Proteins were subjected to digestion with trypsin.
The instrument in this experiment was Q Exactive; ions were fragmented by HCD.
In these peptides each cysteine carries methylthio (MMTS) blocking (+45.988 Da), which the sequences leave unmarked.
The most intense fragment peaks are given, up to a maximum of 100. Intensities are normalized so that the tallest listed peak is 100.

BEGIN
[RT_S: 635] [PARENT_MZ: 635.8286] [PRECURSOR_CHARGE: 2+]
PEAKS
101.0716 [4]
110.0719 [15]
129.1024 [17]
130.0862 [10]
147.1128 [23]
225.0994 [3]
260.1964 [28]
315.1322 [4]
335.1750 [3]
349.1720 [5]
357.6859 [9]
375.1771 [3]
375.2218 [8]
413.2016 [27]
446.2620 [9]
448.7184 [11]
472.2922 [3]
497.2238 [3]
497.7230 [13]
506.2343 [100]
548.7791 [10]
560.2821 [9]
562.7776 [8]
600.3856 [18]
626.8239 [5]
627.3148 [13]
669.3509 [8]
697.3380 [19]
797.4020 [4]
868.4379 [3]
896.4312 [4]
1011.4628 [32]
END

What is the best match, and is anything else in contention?
RSASASHQADIK
Est. probability: 99%
Runners-up: none in contention

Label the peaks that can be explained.
imm Q at 101.0716; imm H at 110.0719; y1-H2O at 129.1024; y1-NH3 at 130.0862; y1 at 147.1128; internal-SH at 225.0994; y2 at 260.1964; internal-QAD at 315.1322; b7++ at 349.1720; y3 at 375.2218; b8++ at 413.2016; y4 at 446.2620; b9++ at 448.7184; b10-H2O++ at 497.2238; b10-NH3++ at 497.7230; b10++ at 506.2343; y11-H2O++ at 548.7791; b6 at 560.2821; b11++ at 562.7776; prec-H2O++ at 626.8239; prec-NH3++ at 627.3148; b7 at 697.3380; a9 at 868.4379; b9 at 896.4312; b10 at 1011.4628

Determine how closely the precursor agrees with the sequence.
Calculated m/z 635.8286 implies an error of +0.1 ppm.